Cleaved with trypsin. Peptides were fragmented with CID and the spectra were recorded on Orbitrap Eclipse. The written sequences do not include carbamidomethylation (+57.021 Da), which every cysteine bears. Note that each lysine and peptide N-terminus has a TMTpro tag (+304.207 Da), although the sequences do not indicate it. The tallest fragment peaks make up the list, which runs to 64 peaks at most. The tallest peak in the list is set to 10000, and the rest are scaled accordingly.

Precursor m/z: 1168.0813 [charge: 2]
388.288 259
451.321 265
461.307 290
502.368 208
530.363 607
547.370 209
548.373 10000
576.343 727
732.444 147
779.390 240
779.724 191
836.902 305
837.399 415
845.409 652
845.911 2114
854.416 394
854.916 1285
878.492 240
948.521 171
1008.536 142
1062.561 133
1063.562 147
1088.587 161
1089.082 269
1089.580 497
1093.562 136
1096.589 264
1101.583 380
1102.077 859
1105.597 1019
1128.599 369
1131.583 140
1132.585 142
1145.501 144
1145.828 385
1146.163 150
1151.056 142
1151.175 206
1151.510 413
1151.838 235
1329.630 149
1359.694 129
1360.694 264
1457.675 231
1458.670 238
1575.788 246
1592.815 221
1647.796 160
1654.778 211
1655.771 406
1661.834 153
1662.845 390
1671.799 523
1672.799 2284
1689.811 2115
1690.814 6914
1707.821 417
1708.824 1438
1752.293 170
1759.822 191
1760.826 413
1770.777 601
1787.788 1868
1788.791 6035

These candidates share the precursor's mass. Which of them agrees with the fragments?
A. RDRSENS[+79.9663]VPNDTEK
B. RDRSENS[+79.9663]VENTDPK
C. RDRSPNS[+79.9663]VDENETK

RDRSENS[+79.9663]VENTDPK, candidate B. Ion matches (b and y): 8 for A, 10 for B and 6 for C.

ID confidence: very high, 98%
Assignments: 451.32 = y1, 548.37 = y2, 878.49 = y5, 1759.82 = y12, 576.34 = b2, 732.44 = b3, 948.52 = b5, 1062.56 = b6, 1457.68 = b9, 1787.79 = b12, 530.36 = y2-H2O, 1088.59 = y7-H2O, 1089.58 = y7-NH3, 1661.83 = y12-H3PO4, 1131.58 = b7-H3PO4, 1359.69 = b9-H3PO4, 1689.81 = b12-H3PO4, 1770.78 = b12-NH3, 845.41 = b12-H3PO4++, 1063.56 = b6 isotope, 1132.59 = b7-H3PO4 isotope, 1458.67 = b9 isotope